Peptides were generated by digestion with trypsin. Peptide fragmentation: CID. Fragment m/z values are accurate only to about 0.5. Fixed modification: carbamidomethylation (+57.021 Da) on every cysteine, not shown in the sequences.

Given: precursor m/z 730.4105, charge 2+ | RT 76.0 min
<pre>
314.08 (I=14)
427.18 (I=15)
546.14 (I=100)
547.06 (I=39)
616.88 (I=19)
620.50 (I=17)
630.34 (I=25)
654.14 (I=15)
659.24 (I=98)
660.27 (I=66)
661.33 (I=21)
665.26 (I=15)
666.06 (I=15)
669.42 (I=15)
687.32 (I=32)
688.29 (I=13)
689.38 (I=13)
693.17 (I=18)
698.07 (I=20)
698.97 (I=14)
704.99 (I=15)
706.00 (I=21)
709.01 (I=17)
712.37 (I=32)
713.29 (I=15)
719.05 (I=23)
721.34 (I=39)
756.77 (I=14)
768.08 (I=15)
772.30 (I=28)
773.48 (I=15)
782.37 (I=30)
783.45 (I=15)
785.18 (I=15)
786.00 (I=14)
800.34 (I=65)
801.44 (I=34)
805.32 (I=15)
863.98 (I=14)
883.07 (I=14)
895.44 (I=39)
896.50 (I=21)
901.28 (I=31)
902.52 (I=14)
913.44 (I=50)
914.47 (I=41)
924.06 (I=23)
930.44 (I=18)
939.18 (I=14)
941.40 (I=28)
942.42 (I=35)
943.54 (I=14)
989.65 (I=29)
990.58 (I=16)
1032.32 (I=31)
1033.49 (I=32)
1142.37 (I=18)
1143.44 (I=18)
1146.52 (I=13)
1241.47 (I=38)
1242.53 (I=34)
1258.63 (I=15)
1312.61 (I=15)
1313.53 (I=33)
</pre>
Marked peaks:
314.08 → b3
427.18 → b4
630.34 → y11++
660.27 → y6
661.33 → y6 13C
687.32 → b6
688.29 → b6 13C
721.34 → precursor-H2O++
782.37 → b7-H2O
783.45 → b7-H2O 13C
800.34 → b7
801.44 → b7 13C
895.44 → b8-H2O
896.50 → b8-H2O 13C
913.44 → b8
1033.49 → y9
1146.52 → y10
1313.53 → b12
Proposed peptide: TVLIMELIN(+0.98)N(+0.98)VAK (80%)